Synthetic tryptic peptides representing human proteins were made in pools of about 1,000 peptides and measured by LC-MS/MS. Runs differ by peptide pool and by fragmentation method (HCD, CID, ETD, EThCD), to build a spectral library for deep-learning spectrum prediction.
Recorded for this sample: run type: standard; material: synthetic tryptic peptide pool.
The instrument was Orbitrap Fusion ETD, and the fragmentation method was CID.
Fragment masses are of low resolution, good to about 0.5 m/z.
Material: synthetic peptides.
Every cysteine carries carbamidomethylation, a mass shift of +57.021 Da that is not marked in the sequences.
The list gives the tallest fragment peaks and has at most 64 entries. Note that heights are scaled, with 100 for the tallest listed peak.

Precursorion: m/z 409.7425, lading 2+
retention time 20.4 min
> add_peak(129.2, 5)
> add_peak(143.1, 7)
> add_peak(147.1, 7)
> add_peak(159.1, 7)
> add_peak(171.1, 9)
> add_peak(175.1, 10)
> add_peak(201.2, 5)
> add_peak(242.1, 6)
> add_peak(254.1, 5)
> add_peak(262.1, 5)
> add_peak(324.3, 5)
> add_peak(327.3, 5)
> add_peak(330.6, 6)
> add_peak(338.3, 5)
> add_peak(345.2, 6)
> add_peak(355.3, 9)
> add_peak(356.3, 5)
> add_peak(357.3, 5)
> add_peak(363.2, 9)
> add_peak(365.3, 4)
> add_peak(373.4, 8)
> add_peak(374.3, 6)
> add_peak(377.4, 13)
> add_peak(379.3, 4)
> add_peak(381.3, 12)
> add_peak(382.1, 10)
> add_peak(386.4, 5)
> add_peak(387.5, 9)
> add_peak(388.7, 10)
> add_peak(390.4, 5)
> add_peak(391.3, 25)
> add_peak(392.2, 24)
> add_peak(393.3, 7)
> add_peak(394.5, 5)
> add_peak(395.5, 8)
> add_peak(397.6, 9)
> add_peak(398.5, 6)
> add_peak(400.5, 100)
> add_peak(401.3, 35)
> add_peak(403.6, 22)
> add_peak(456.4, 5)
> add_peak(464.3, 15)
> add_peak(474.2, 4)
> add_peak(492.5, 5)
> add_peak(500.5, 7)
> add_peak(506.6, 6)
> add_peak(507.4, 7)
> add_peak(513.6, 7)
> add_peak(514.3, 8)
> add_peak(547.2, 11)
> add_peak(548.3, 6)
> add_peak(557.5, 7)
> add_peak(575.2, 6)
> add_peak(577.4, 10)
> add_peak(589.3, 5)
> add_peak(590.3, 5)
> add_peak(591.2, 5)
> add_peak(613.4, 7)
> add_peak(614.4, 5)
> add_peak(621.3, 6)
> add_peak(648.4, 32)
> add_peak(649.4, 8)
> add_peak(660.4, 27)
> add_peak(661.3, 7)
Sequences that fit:
1. AVALTTSR 0.99
Theoretical neutral mass: 817.4658 Da
Matched intensity: 37%
Cleavages seen: 6 of 7
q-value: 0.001
Cleavage: one end was not made by the enzyme
Order taken from the database: A1-V2
Fragment assignments:
175.1,y1
262.1,y2
363.2,y3
464.3,y4
577.4,y5
648.4,y6
171.1,b2
242.1,b3
355.3,b4
456.4,b5
557.5,b6
345.2,y3-H2O
143.1,a2
327.3,a4
400.5,parent-H2O++
649.4,y6 iso1